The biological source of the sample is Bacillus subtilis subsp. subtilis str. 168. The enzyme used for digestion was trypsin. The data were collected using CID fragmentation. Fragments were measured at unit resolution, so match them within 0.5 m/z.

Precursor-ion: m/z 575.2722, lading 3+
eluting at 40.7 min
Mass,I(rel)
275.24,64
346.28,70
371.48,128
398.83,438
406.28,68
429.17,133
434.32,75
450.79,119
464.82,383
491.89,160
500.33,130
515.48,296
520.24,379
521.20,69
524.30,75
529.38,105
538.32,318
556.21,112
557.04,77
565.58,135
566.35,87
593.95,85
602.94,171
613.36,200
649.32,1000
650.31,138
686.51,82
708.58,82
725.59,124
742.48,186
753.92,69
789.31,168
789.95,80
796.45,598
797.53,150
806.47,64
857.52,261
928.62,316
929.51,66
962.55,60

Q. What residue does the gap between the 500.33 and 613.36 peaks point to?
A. The observed gap, 113.03, agrees with the residue mass of leucine or isoleucine (L/I), 113.08.

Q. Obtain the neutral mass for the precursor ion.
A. Neutral mass = 3 × (m/z − 1.00728) = 1722.795 Da.

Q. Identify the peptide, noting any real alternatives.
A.
  KEIELEDAFENMGAK, probability 0.99

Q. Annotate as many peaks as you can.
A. 649.32 y6 | 796.45 y7 | 398.83 y7++ | 464.82 b8++ | 520.24 y5 | 538.32 b9++ | 928.62 b8 | 857.52 b7 | 613.36 b5 | 742.48 b6 | 602.94 b10++ | 789.31 b14++ or y14-H2O++ | 491.89 y9++ | 797.53 y7 M+1 | 650.31 y6 M+1 | 429.17 b7++ | 500.33 b4 | 371.48 b3 | 556.21 y10++ | 529.38 b9-H2O++ | 593.95 b10-H2O++ | 434.32 y8++ | 753.92 b13++ | 521.20 y5 M+1 | 406.28 y4 | 929.51 b8 M+1 | 275.24 y3

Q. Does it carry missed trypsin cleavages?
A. 1 (after K1).

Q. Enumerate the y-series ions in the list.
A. y3, y4, y5, y6, y7, y8, y9 and y10.